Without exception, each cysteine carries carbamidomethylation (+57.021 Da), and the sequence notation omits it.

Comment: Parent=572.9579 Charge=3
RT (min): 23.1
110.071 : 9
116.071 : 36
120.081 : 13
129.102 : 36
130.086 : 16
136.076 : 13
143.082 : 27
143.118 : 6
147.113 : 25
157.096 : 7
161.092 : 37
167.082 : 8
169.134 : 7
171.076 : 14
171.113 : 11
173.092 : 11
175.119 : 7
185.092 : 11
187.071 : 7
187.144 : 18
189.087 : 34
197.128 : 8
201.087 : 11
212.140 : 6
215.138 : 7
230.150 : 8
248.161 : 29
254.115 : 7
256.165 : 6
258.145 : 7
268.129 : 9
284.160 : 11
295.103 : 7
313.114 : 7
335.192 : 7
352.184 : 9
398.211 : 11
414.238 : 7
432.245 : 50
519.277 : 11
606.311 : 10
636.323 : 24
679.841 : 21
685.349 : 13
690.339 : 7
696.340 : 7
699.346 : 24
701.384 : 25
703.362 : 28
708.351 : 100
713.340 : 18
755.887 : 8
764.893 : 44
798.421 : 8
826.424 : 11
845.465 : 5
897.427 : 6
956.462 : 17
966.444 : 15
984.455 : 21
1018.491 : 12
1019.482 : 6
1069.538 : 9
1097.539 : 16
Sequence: STIGSPRPSMPSSPSTK (confident, 99%)
Modified residues: none; Elemental formula: C71H121N21O26S; Calculated monoisotopic mass: 1715.8512 Da; Error: +0.4 ppm; Cleavages seen: 12 of 16; Precursor neutral mass: 1715.852 Da; Stretches of unproven order: S1-T2, P6-R7, P8-M10
Assigned peaks: y2-17(2+) 116.071 | y1-18 129.102 | y1-17 130.086 | int(IG-28) 143.118 | y1 147.113 | int(SP-28) 157.096 | a2 161.092 | int(SP-18) 167.082 | b2-18 171.076 | int(IG) 171.113 | int(SP) 185.092 | int(TI-28) 187.144 | b2 189.087 | int(TI-18) 197.128 | int(TI) 215.138 | y2-18 230.150 | y2 248.161 | int(IGS) 258.145 | b3-18 284.160 | y3 335.192 | y7(2+) 352.184 | int(GSPR) 398.211 | y4-18 414.238 | y4 432.245 | y5 519.277 | y6 606.311 | y12(2+) 636.323 | y13(2+) 679.841 | y7-18 685.349 | y14-18(2+) 699.346 | y7 703.362 | y14(2+) 708.351 | y15-18(2+) 755.887 | y15(2+) 764.893 | y10 1018.491

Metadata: Conditions of this sample: run type: standard. The fragments were produced by HCD. The peptides are synthetic standards.